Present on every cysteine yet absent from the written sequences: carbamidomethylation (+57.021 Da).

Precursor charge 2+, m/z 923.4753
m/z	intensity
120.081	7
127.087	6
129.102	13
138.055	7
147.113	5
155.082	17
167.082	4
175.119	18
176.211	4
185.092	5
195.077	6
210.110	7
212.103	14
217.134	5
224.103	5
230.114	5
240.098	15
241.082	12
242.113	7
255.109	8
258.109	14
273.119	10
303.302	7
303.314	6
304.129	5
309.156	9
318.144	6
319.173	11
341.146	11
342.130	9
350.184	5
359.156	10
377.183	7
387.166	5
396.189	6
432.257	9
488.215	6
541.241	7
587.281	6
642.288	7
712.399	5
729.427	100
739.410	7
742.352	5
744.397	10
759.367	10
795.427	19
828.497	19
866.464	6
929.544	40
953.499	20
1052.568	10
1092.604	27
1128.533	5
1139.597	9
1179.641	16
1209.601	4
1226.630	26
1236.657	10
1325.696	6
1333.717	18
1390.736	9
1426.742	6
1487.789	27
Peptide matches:
#1 QETPGPGSYTVPSLLGSR - 99%
Modified residues: none; Chemical formula: C80H128N22O28; Theoretical neutral mass: 1844.9268 Da; Organism: Mus musculus; Observed mass: 1844.936 Da; Order not shown by the fragments: Q1-E2, P12-L14, G16-S17
Fragment assignments: 175.119 y1 | 319.173 y3 | 432.257 y4 | 729.427 y7 | 828.497 y8 | 929.544 y9 | 1092.604 y10 | 1179.641 y11 | 1236.657 y12 | 1333.717 y13 | 1390.736 y14 | 1487.789 y15 | 744.397 y15++ | 258.109 b2 | 359.156 b3 | 712.399 y7-NH3 | 240.098 b2-H2O | 241.082 b2-NH3 | 341.146 b3-H2O | 342.130 b3-NH3 | 230.114 a2 | 127.087 internal PG-CO | 155.082 internal PG | 167.082 internal PS-H2O | 185.092 internal PS | 212.103 internal GPG | 224.103 internal PGS-H2O | 242.113 internal PGS | 309.156 internal PGPG | 396.189 internal PGPGS

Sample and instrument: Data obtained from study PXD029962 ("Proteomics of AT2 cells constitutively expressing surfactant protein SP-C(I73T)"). The biological material was derived from Mus musculus. Conditions of this sample: strain: C57BL/6J; material: isolated lung alveolar type 2 cells; genotype: wild type (WT/CreERT). Enzyme used for proteolysis: trypsin. Mass spectrometer Q Exactive HF, fragmentation HCD.